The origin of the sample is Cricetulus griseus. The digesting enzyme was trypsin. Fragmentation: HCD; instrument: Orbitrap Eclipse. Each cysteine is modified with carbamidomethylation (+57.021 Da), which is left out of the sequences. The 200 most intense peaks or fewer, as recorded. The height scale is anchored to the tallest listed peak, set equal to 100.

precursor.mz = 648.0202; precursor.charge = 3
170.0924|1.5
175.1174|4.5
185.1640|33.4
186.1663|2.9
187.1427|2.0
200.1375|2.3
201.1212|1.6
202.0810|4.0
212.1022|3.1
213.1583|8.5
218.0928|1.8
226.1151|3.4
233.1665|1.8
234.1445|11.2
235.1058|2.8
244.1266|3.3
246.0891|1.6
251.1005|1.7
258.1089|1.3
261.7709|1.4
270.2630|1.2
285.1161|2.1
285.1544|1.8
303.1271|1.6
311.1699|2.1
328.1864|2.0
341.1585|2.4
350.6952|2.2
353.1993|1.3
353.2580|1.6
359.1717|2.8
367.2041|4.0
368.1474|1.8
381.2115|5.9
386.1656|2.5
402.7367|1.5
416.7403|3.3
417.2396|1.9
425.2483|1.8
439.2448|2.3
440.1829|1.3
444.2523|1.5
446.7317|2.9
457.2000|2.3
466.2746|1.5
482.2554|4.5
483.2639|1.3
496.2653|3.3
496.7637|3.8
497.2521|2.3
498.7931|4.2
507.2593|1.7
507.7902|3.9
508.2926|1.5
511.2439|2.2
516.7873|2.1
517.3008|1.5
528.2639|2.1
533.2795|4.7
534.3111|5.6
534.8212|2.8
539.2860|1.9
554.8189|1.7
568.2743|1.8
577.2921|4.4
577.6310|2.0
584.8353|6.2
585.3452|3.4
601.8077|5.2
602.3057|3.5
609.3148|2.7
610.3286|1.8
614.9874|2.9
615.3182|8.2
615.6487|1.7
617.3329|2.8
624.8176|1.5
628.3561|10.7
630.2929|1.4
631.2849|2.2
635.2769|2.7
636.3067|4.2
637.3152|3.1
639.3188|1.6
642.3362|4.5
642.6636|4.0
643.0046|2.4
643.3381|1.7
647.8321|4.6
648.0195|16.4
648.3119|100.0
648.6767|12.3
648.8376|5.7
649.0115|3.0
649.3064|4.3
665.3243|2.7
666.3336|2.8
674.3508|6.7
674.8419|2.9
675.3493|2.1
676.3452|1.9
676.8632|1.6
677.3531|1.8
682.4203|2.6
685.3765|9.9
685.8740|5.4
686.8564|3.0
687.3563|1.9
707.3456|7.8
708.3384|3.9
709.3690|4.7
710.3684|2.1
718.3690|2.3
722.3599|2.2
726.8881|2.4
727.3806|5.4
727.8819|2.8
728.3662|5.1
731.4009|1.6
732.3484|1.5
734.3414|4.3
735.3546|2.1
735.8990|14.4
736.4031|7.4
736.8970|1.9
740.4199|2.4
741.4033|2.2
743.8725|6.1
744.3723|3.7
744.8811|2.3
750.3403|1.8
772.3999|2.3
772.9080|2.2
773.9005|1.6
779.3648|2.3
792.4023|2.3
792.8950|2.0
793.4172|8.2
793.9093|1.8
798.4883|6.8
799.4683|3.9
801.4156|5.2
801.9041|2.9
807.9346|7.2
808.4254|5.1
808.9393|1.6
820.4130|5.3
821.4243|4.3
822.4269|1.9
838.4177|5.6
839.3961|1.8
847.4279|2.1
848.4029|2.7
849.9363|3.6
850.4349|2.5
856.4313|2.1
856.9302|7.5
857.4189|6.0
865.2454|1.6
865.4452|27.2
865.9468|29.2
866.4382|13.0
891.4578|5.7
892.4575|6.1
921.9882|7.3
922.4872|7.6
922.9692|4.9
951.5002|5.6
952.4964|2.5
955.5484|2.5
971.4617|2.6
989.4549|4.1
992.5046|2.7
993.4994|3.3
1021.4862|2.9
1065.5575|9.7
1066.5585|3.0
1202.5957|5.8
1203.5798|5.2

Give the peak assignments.
234.1445 = y2, 381.2115 = y3, 482.2554 = y4, 709.3690 = y6, 838.4177 = y7, 951.5002 = y8, 1065.5575 = y9, 533.2795 = y9++, 1202.5957 = y10, 601.8077 = y10++, 686.8564 = y12++, 743.8725 = y13++, 807.9346 = y14++, 865.4452 = y15++, 577.2921 = y15+++, 921.9882 = y16++, 614.9874 = y16+++, 213.1583 = b2, 328.1864 = b3, 740.4199 = b7, 439.2448 = b8++, 496.2653 = b9++, 617.3329 = b11++, 674.3508 = b12++, 820.4130 = y7-H2O, 735.3546 = y13-NH3++, 856.4313 = y15-H2O++, 856.9302 = y15-NH3++, 772.3999 = b14-H2O++, 185.1640 = a2, 642.3362 = p-NH3+++, 285.1544 = NGI internal, 186.1663 = a2 M+1, 496.7637 = b9++ M+1, 577.6310 = y15+++ M+1, 602.3057 = y10++ M+1, 687.3563 = y12++ M+1, 710.3684 = y6 M+1, 744.3723 = y13++ M+1, 772.9080 = b14-H2O++ M+1, 865.9468 = y15++ M+1, 922.4872 = y16++ M+1, 952.4964 = y8 M+1, 1066.5585 = y9 M+1

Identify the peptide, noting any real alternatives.
VIDKNGIHNLENITFSK (good)